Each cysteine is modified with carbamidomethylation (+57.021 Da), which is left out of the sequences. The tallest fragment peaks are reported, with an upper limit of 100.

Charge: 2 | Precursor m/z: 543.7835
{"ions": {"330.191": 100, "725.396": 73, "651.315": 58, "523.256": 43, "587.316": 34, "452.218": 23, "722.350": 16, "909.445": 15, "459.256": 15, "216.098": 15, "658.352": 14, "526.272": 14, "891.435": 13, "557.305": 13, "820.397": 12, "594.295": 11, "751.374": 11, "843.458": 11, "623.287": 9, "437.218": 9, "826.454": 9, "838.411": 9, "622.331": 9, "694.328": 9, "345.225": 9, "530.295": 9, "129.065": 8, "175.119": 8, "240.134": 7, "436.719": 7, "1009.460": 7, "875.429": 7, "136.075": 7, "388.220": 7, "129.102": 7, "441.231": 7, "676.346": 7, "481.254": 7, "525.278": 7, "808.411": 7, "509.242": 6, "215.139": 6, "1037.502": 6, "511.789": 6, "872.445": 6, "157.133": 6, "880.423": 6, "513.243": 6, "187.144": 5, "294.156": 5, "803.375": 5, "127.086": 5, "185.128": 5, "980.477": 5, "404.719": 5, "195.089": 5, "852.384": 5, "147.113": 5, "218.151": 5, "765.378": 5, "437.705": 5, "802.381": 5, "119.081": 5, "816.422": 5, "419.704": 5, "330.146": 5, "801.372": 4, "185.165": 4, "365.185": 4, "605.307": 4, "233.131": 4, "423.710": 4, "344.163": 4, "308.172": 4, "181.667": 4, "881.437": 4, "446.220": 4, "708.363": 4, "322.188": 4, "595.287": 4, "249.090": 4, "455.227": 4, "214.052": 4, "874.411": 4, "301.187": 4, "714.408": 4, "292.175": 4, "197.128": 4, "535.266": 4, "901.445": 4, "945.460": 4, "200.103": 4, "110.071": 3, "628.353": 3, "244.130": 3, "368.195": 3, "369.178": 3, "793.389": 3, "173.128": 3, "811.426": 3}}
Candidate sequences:
1) ITM(+15.99)PAPDGIR	firm, 99%
Error: -1.4 ppm
Intensity explained: 16%
Bonds covered: 5 of 9
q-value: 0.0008
From protein: Doxorubicin resistance ATP-binding protein DrrA (drrA, P9WQL9)
Identified fragments:
175.119	y(1)
345.225	y(3)
557.305	y(5)
725.396	y(7)
436.719	y(8)++
215.139	b(2)
708.363	y(7)-NH3
404.719	y(8)-CH4SO++
197.128	b(2)-H2O
344.163	b(3)-H2O
187.144	a(2)
511.789	parent-CH4SO++
535.266	parent-NH3++
Further peaks fit a co-eluting peptide: TNVGHLESAAGAASM(+15.99)AK (3+), giving y(1) 147.113, b(2) 216.098, y(2) 218.151, y(3) 365.185, y(4) 452.218, y(5) 523.256, y(6) 594.295, b(6) 622.331, y(7) 651.315, y(8) 722.350, b(7) 751.374, y(9) 793.389, b(8) 838.411, y(10) 880.423, b(9) 909.445, b(10) 980.477, y(11) 1009.460, b(11) 1037.502

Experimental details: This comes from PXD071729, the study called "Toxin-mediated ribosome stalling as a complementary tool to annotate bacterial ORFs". The analysed material came from Mycobacterium tuberculosis H37Rv. Proteolytic enzyme: trypsin. The spectra were recorded on Orbitrap Eclipse.